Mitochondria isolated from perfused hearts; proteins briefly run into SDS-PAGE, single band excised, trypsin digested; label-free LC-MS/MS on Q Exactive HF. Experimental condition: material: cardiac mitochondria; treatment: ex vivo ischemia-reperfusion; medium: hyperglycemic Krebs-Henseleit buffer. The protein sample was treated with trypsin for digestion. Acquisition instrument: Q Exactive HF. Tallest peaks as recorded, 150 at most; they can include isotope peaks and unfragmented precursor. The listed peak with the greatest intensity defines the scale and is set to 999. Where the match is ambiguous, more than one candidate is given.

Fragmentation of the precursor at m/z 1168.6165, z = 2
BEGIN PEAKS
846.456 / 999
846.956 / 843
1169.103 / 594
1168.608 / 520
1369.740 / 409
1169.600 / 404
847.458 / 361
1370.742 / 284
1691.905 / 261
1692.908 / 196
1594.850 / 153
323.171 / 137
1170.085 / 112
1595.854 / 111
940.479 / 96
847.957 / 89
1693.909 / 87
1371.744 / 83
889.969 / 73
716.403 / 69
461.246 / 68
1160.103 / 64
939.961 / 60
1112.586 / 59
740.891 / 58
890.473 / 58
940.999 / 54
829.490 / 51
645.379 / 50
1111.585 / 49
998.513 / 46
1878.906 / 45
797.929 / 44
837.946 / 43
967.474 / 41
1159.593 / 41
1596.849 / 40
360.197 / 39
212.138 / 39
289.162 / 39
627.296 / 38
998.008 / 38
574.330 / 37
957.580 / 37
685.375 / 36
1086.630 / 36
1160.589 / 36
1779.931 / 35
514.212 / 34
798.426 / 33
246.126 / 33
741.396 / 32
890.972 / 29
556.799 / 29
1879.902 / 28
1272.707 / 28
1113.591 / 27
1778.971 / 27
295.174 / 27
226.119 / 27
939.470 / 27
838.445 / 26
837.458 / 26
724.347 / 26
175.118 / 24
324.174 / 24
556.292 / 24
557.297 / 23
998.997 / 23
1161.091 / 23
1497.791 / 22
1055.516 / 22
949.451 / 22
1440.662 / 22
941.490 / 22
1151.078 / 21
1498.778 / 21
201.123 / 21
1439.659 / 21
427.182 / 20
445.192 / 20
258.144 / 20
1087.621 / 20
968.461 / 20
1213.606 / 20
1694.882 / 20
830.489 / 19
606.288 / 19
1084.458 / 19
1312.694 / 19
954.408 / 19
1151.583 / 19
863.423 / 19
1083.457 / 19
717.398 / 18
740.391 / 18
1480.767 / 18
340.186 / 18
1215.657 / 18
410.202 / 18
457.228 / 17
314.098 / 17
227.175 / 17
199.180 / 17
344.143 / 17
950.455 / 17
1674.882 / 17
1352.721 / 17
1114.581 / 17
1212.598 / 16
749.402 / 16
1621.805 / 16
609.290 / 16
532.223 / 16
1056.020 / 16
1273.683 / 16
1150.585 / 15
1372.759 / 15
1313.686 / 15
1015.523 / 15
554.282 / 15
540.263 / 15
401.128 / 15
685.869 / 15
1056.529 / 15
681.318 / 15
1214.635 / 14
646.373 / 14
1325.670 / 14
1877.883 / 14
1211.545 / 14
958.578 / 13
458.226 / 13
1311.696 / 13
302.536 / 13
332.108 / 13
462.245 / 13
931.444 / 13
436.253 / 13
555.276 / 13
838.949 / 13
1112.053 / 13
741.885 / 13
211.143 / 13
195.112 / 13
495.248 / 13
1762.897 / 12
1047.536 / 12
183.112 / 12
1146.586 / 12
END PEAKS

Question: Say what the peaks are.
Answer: 175.118 [y1] | 195.112 [int PP] | 199.180 [a2] | 226.119 [int PQ] | 227.175 [b2] | 258.144 [int EK] | 289.162 [y3] | 314.098 [int DDT-H2O] | 323.171 [int PPQ] | 324.174 [int PPQ M+1] | 332.108 [int DDT] | 344.143 [int LDD] | 360.197 [y4] | 410.202 [int SPPQ] | 445.192 [int LDDT] | 457.228 [b4] | 461.246 [y5] | 462.245 [y5 M+1] | 540.263 [b5-H2O] | 574.330 [y6] | 606.288 [int PPQPGE] | 627.296 [b6-H2O] | 685.375 [y14^2+] | 716.403 [y8] | 724.347 [b7-H2O] | 740.391 [y15-H2O^2+] | 740.891 [y15-NH3^2+] | 741.396 [y15-NH3^2+ M+1] | 749.402 [y15^2+] | 797.929 [y16^2+] | 798.426 [y16^2+ M+1] | 829.490 [y9] | 830.489 [y9 M+1] | 837.458 [y17-H2O^2+] | 837.946 [y17-NH3^2+] | 838.445 [y17-NH3^2+ M+1] | 838.949 [y17-NH3^2+ M+2] | 846.456 [y17^2+] | 846.956 [y17^2+ M+1] | 847.458 [y17^2+ M+2] | 847.957 [y17^2+ M+3] | 889.969 [y18^2+] | 890.473 [y18^2+ M+1] | 890.972 [y18^2+ M+2] | 939.470 [a9] | 949.451 [b9-H2O] | 950.455 [b9-H2O M+1] | 957.580 [y10] | 958.578 [y10 M+1] | 967.474 [b9] | 998.008 [y20^2+] | 998.513 [y20^2+ M+1] | 1015.523 [b20-H2O^2+] | 1055.516 [y21^2+] | 1056.020 [y21^2+ M+1] | 1056.529 [y21^2+ M+2] | 1086.630 [y11] | 1112.053 [y22^2+] | 1159.593 [parent-H2O^2+] | 1160.103 [parent-NH3^2+] | 1168.608 [parent^2+] | 1169.103 [parent^2+ M+1] | 1169.600 [parent^2+ M+2] | 1215.657 [y12] | 1352.721 [y14-NH3] | 1369.740 [y14] | 1370.742 [y14 M+1] | 1371.744 [y14 M+2] | 1372.759 [y14 M+3] | 1480.767 [y15-NH3] | 1497.791 [y15] | 1594.850 [y16] | 1595.854 [y16 M+1] | 1596.849 [y16 M+2] | 1674.882 [y17-NH3] | 1691.905 [y17] | 1692.908 [y17 M+1] | 1693.909 [y17 M+2] | 1762.897 [b17]

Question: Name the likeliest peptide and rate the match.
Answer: ILDDTSPPQPGEEKLAALTAGGR
Posterior probability: 90%

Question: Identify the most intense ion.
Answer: The signal at m/z 846.456 is annotated y17^2+: the last 17 residues (PPQPGEEKLAALTAGGR), charge 2+.